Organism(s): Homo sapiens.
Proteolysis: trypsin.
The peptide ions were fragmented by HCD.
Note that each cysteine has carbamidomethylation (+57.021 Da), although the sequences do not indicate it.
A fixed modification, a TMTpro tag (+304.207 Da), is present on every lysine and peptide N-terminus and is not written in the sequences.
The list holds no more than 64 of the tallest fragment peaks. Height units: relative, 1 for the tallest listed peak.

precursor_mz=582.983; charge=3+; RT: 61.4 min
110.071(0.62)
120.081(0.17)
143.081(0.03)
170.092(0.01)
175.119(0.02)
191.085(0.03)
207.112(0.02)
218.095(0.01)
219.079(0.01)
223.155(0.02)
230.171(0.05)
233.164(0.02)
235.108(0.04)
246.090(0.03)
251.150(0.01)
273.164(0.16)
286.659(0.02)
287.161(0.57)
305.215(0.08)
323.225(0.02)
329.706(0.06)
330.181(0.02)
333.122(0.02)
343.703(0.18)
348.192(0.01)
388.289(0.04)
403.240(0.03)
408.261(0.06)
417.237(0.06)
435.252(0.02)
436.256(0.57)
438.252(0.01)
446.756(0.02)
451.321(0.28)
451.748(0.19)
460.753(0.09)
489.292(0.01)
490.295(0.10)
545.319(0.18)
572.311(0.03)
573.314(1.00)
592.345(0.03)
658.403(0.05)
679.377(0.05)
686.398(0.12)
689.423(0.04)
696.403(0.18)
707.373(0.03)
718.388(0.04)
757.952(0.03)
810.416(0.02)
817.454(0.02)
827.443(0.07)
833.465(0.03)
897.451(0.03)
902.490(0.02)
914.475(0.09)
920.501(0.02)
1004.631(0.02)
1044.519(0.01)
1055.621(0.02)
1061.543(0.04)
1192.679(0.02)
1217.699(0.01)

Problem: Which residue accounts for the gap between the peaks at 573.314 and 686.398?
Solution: Subtraction gives 113.084, which matches the residue mass of leucine or isoleucine (L/I) (113.084).

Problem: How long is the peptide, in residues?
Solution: A total of 9 residues.

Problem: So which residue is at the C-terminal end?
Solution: Lysine, i.e. K.

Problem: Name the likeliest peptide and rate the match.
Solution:
1. MHIFSMNMK [confident]

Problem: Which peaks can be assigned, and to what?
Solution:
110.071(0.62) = Imm-H
120.081(0.17) = Imm-F
143.081(0.03) = none
170.092(0.01) = none
175.119(0.02) = none
191.085(0.03) = int. SM-CO
207.112(0.02) = int. FS-CO
218.095(0.01) = int. MN-CO
219.079(0.01) = int. SM
223.155(0.02) = int. HI-CO
230.171(0.05) = none
233.164(0.02) = none
235.108(0.04) = int. FS
246.090(0.03) = int. MN
251.150(0.01) = int. HI
273.164(0.16) = none
286.659(0.02) = none
287.161(0.57) = b2++
305.215(0.08) = whole tag
323.225(0.02) = none
329.706(0.06) = none
330.181(0.02) = int. IFS-H2O
333.122(0.02) = int. SMN
343.703(0.18) = b3++
348.192(0.01) = int. IFS
388.289(0.04) = none
403.240(0.03) = none
408.261(0.06) = a1
417.237(0.06) = b4++
435.252(0.02) = none
436.256(0.57) = b1
438.252(0.01) = none
446.756(0.02) = none
451.321(0.28) = y1
451.748(0.19) = b5-H2O++
460.753(0.09) = b5++
489.292(0.01) = none
490.295(0.10) = none
545.319(0.18) = a2
572.311(0.03) = none
573.314(1.00) = b2
592.345(0.03) = none
658.403(0.05) = a3
679.377(0.05) = y3-NH3
686.398(0.12) = b3
689.423(0.04) = none
696.403(0.18) = y3
707.373(0.03) = none
718.388(0.04) = none
757.952(0.03) = none
810.416(0.02) = y4-NH3
817.454(0.02) = none
827.443(0.07) = y4
833.465(0.03) = b4
897.451(0.03) = y5-NH3
902.490(0.02) = b5-H2O
914.475(0.09) = y5
920.501(0.02) = b5
1004.631(0.02) = none
1044.519(0.01) = y6-NH3
1055.621(0.02) = none
1061.543(0.04) = y6
1192.679(0.02) = none
1217.699(0.01) = none

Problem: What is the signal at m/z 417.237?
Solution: Assignment for m/z 417.237: b4++, i.e. the first 4 residues (MHIF), charge 2+.

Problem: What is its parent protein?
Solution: SUMO-activating enzyme subunit 2 (UBA2, Q9UBT2), residues 363 to 371.

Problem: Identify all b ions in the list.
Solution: b1, b2, b3, b4 and b5.

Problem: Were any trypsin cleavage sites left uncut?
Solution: Zero.